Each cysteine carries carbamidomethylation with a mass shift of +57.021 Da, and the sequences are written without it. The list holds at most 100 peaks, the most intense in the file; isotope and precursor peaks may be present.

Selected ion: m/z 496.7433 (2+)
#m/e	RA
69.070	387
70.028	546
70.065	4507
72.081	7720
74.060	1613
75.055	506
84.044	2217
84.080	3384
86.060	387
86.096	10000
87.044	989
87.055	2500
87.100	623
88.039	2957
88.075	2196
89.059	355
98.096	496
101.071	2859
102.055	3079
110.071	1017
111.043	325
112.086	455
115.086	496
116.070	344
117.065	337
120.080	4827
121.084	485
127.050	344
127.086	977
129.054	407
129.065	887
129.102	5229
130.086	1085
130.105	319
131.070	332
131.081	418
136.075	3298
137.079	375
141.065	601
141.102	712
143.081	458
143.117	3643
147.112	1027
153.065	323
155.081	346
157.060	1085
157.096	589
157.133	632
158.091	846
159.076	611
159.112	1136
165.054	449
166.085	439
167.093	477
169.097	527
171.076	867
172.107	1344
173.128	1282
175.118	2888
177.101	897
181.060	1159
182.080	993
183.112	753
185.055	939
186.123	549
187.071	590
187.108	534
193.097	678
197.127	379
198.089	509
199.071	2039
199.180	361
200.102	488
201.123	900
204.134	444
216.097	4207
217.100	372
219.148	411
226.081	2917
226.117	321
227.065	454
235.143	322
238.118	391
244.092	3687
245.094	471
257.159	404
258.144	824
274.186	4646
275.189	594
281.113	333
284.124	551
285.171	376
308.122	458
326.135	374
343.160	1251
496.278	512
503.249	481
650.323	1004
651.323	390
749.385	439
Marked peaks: 175.118 is y1 | 274.186 is y2 | 650.323 is y5 | 749.385 is y6 | 244.092 is b2 | 343.160 is b3 | 158.091 is y1-NH3 | 257.159 is y2-NH3 | 226.081 is b2-H2O | 227.065 is b2-NH3 | 326.135 is b3-NH3 | 87.055 is a1 | 216.097 is a2 | 72.081 is immonium V | 84.044 is immonium E-H2O | 88.039 is immonium D | 102.055 is immonium E | 112.086 is immonium R-NH3 | 120.080 is immonium F | 121.084 is immonium F+i | 217.100 is a2+i | 245.094 is b2+i | 275.189 is y2+i | 651.323 is y5+i
Top candidate: NEVFNDVR
Confidence: probable, 95%
Molecular formula: C42H65N13O15
Calculated monoisotopic mass: 991.4723 Da
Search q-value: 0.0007
Precursor neutral mass: 991.472 Da

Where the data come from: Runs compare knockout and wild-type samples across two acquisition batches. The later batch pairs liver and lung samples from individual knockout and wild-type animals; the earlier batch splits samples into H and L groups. enzyme=trypsin. Fragmentation: HCD.